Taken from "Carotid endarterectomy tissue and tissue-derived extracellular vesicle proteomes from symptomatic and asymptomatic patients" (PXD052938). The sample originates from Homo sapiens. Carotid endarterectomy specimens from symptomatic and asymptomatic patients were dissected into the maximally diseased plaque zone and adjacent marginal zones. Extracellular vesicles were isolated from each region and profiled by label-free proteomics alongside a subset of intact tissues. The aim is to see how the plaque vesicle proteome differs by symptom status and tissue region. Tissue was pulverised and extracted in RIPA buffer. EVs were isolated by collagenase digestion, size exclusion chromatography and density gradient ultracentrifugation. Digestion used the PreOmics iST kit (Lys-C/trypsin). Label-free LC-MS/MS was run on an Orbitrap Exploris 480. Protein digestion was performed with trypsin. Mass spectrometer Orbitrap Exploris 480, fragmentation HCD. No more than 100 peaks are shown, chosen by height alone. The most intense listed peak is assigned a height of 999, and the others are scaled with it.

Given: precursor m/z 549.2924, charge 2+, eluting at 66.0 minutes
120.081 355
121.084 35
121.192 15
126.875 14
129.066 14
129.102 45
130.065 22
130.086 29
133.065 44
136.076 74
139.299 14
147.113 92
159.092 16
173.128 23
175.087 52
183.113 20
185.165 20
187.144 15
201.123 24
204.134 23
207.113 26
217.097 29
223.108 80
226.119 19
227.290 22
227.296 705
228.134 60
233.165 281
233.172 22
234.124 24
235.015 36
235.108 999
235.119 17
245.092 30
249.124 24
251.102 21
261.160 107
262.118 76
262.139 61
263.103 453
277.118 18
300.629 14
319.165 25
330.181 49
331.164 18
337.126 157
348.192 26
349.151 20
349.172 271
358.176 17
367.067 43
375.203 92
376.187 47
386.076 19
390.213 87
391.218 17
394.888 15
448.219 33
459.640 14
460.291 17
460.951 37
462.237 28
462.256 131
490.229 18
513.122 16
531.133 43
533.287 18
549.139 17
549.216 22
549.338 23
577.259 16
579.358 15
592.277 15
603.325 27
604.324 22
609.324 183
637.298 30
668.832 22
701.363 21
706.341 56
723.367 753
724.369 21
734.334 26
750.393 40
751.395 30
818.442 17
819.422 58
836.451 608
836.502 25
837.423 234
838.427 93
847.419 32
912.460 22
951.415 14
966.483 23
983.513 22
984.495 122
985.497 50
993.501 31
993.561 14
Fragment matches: y1+ +K at 147.113, y2+ +G at 204.134, y3+ +W at 390.213, y5+ +NV at 603.325, y6+ +F at 750.393, y7+ +S at 837.423, y8+ +F at 984.495, b2+ +IF at 261.160, b3+ +S at 348.192, y1-H2O+ at 129.102, y1-NH3+ at 130.086, y7-H2O+ at 819.422, y8-H2O+ at 966.483, b3-H2O+ at 330.181, b5-NH3+ at 592.277, a2+ at 233.165, int SFN at 349.151, int SFNV at 448.219, imm. F at 120.081, imm. W at 159.092, imm. F M+1 at 121.084, y3+ M+1 at 391.218, y5+ M+1 at 604.324, y6+ M+1 at 751.395, y7+ M+1 at 838.427, y8+ M+1 at 985.497
Putative peptide: IFSFNVWGK
Probability correct: 99%
Modified residues: none
Formula: C55H76N12O12
Calculated mass: 1096.5706 Da
Bond coverage: 7 of 8
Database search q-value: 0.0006
Source protein: B-cell receptor-associated protein 29 (BCAP29, Q9UHQ4)
Species: Homo sapiens
Measured neutral mass: 1096.570 Da
Stretches of unproven order: N5-V6